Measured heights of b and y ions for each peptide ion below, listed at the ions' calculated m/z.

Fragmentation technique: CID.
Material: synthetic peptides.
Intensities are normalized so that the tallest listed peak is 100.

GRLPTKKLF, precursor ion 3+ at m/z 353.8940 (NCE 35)
#1 166.086: 46 [y1]
#2 212.637: 3 [b4^2]
#3 214.130: 14 [b2]
#4 263.161: 8 [b5^2]
#5 268.184: 8 [y4^2]
#6 279.170: 8 [y2]
#7 318.708: 9 [y5^2]
#8 327.214: 59 [b3]
#9 367.234: 6 [y6^2]
#10 391.256: 34 [b7^2]
#11 407.265: 25 [y3]
#12 424.267: 5 [b4]
#13 447.798: 100 [b8^2]
#14 525.314: 13 [b5]
#15 535.360: 32 [y4]
#16 636.408: 12 [y5]
#17 653.409: 20 [b6]
#18 733.461: 1 [y6]

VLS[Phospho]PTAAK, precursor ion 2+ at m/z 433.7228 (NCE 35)
#1 147.113: 2 [y1]
#2 213.160: 37 [b2]
#3 218.150: 3 [y2]
#4 244.147: 1 [y5^2]
#5 289.187: 3 [y3]
#6 380.158: 20 [b3]
#7 384.189: 100 [y7^2]
#8 390.235: 6 [y4]
#9 487.287: 36 [y5]
#10 654.286: 89 [y6]
#11 767.370: 13 [y7]

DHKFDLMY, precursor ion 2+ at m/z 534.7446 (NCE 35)
#1 182.081: 23 [y1]
#2 253.093: 25 [b2]
#3 313.122: 20 [y2]
#4 322.145: 2 [b5^2]
#5 378.687: 6 [b6^2]
#6 381.188: 4 [b3]
#7 426.206: 6 [y3]
#8 444.208: 100 [b7^2]
#9 477.231: 30 [y7^2]
#10 528.257: 3 [b4]
#11 643.283: 19 [b5]
#12 688.301: 2 [y5]
#13 756.367: 35 [b6]
#14 816.396: 28 [y6]
#15 887.408: 45 [b7]

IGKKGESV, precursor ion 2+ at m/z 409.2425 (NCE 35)
#1 118.086: 2 [y1]
#2 171.113: 10 [b2]
#3 205.118: 21 [y2]
#4 299.208: 3 [b3]
#5 307.187: 5 [b6^2]
#6 324.190: 18 [y6^2]
#7 334.161: 2 [y3]
#8 350.703: 39 [b7^2]
#9 352.701: 97 [y7^2]
#10 391.182: 23 [y4]
#11 427.303: 5 [b4]
#12 484.324: 3 [b5]
#13 519.277: 24 [y5]
#14 613.367: 29 [b6]
#15 647.372: 31 [y6]
#16 700.399: 13 [b7]
#17 704.394: 100 [y7]

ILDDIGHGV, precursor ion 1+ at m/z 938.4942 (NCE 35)
#1 312.167: 13 [y3]
#2 369.188: 16 [y4]
#3 457.229: 5 [b4]
#4 482.272: 23 [y5]
#5 570.313: 3 [b5]
#6 597.299: 15 [y6]
#7 627.335: 4 [b6]
#8 712.326: 13 [y7]
#9 764.394: 100 [b7]
#10 821.415: 46 [b8]
#11 825.410: 4 [y8]

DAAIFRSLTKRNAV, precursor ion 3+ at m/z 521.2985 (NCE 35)
#1 187.071: 13 [b2]
#2 230.137: 3 [y4^2]
#3 258.108: 19 [b3]
#4 294.185: 3 [y5^2]
#5 344.709: 4 [y6^2]
#6 371.193: 4 [b4]
#7 401.251: 1 [y7^2]
#8 437.743: 6 [b8^2]
#9 444.767: 3 [y8^2]
#10 459.267: 100 [y4]
#11 488.267: 4 [b9^2]
#12 587.362: 22 [y5]
#13 596.352: 73 [y10^2]
#14 652.893: 67 [y11^2]
#15 674.362: 3 [b6]
#16 688.410: 90 [y6]
#17 723.931: 3 [y13^2]
#18 761.394: 3 [b7]
#19 874.478: 6 [b8]
#20 975.526: 6 [b9]

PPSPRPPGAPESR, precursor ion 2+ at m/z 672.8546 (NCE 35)
#1 262.151: 63 [y2]
#2 282.145: 6 [b3]
#3 405.709: 6 [y8^2]
#4 429.235: 2 [b9^2]
#5 477.761: 3 [b10^2]
#6 488.246: 9 [y4]
#7 532.286: 12 [y10^2]
#8 535.299: 25 [b5]
#9 542.283: 8 [b11^2]
#10 559.283: 8 [y5]
#11 575.802: 26 [y11^2]
#12 585.799: 5 [b12^2]
#13 616.305: 15 [y6]
#14 624.328: 22 [y12^2]
#15 632.352: 6 [b6]
#16 713.358: 3 [y7]
#17 786.426: 5 [b8]
#18 810.410: 51 [y8]
#19 857.463: 12 [b9]
#20 954.516: 2 [b10]
#21 1083.558: 100 [b11]
#22 1170.590: 5 [b12]

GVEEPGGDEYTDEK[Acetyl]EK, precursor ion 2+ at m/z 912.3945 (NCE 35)
#1 286.140: 1 [b3]
#2 415.182: 4 [b4]
#3 446.261: 3 [y3]
#4 569.257: 1 [b6]
#5 575.304: 4 [y4]
#6 690.330: 5 [y5]
#7 705.307: 100 [y12^2]
#8 741.305: 2 [b8]
#9 769.828: 14 [y13^2]
#10 791.378: 9 [y6]
#11 834.350: 10 [y14^2]
#12 870.348: 3 [b9]
#13 954.441: 7 [y7]
#14 1033.411: 3 [b10]
#15 1083.484: 6 [y8]
#16 1134.459: 3 [b11]
#17 1198.511: 3 [y9]
#18 1249.485: 2 [b12]
#19 1255.532: 4 [y10]
#20 1312.554: 3 [y11]
#21 1378.528: 2 [b13]
#22 1409.607: 41 [y12]
#23 1538.649: 2 [y13]
#24 1677.676: 1 [b15]

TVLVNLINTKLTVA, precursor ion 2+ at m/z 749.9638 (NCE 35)
#1 290.171: 4 [y3]
#2 314.207: 6 [b3]
#3 403.255: 4 [y4]
#4 413.276: 6 [b4]
#5 527.319: 6 [b5]
#6 531.350: 13 [y5]
#7 548.840: 10 [b10^2]
#8 593.364: 4 [y11^2]
#9 605.382: 19 [b11^2]
#10 632.398: 15 [y6]
#11 640.403: 54 [b6]
#12 649.906: 15 [y12^2]
#13 655.906: 100 [b12^2]
#14 699.440: 2 [y13^2]
#15 705.440: 75 [b13^2]
#16 753.487: 6 [b7]
#17 859.525: 23 [y8]
#18 867.530: 6 [b8]
#19 968.578: 15 [b9]
#20 972.609: 6 [y9]
#21 1086.652: 13 [y10]
#22 1096.672: 15 [b10]
#23 1185.720: 4 [y11]
#24 1209.757: 29 [b11]
#25 1298.804: 4 [y12]
#26 1310.804: 37 [b12]

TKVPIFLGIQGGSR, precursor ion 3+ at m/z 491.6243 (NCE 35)
#1 175.119: 2 [y1]
#2 230.150: 12 [b2]
#3 252.630: 9 [y5^2]
#4 262.151: 5 [y2]
#5 309.172: 9 [y6^2]
#6 319.172: 16 [y3]
#7 329.218: 11 [b3]
#8 337.683: 10 [y7^2]
#9 343.715: 6 [b6^2]
#10 376.194: 97 [y4]
#11 394.225: 21 [y8^2]
#12 400.257: 49 [b7^2]
#13 426.271: 2 [b4]
#14 428.768: 20 [b8^2]
#15 467.759: 12 [y9^2]
#16 485.310: 26 [b9^2]
#17 504.252: 70 [y5]
#18 524.301: 2 [y10^2]
#19 539.355: 10 [b5]
#20 549.340: 100 [b10^2]
#21 572.827: 22 [y11^2]
#22 577.850: 19 [b11^2]
#23 606.361: 5 [b12^2]
#24 617.337: 16 [y6]
#25 622.362: 17 [y12^2]
#26 649.877: 4 [b13^2]
#27 674.358: 47 [y7]
#28 686.424: 23 [b6]
#29 787.442: 3 [y8]
#30 799.508: 14 [b7]
#31 856.529: 21 [b8]
#32 969.613: 8 [b9]

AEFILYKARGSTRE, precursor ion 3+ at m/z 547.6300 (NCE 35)
#1 201.087: 5 [b2]
#2 348.155: 7 [b3]
#3 388.704: 5 [y7^2]
#4 433.245: 3 [b7^2]
#5 452.752: 7 [y8^2]
#6 461.239: 3 [b4]
#7 534.283: 20 [y9^2]
#8 574.324: 2 [b5]
#9 590.825: 72 [y10^2]
#10 647.367: 26 [y11^2]
#11 720.902: 100 [y12^2]
#12 776.401: 1 [y7]
#13 785.423: 4 [y13^2]